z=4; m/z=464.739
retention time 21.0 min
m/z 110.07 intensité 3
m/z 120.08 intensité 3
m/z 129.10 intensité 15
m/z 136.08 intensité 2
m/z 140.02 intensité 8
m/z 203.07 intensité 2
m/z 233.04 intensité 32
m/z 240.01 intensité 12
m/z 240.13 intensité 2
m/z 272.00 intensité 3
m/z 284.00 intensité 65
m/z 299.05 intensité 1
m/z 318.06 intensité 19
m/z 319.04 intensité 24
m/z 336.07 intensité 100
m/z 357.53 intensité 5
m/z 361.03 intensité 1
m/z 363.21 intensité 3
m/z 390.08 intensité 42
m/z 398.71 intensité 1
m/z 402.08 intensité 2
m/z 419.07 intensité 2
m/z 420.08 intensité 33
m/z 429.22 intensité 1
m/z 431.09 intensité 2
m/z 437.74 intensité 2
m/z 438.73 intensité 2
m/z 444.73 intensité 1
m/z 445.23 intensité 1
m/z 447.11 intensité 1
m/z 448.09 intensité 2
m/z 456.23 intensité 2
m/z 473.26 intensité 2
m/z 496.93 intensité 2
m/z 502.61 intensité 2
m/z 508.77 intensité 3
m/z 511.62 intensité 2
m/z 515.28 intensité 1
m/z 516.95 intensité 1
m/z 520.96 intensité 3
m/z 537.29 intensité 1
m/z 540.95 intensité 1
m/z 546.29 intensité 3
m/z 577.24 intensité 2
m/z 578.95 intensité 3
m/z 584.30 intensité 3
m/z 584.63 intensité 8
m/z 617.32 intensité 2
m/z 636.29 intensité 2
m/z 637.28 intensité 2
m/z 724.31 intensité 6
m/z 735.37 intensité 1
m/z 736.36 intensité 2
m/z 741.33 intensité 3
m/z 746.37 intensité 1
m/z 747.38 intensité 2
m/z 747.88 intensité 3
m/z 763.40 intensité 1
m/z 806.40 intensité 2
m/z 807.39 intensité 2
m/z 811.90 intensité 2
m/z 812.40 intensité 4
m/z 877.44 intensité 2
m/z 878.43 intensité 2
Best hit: KEGSSKEKAAVFRSMNS
Estimated confidence: 0.90
Backbone bonds with an ion: 9 of 16
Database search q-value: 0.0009
Protein's organism: Homo sapiens
Observed mass: 1854.927 Da
Stretches of unproven order: K1-K6, F12-S14
Peak annotations: y6 at 741.33; y8²⁺ at 456.23; b6 at 617.32; b7 at 746.37; b8²⁺ at 437.74; b9²⁺ at 473.26; b10²⁺ at 508.77; b14³⁺ at 502.61; b15³⁺ at 546.29; b16³⁺ at 584.30; y2-NH3 at 203.07; y5-NH3 at 577.24; y6-NH3 at 724.31; b2-H2O at 240.13; b8-NH3²⁺ at 429.22; imm. F at 120.08

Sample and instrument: Organisms in this study: Escherichia coli and Homo sapiens. Sample conditions: strain: A549; material: cells. No digest: the peptides were measured without adding a protease. Spectra were recorded on Orbitrap Exploris 480 using HCD fragmentation.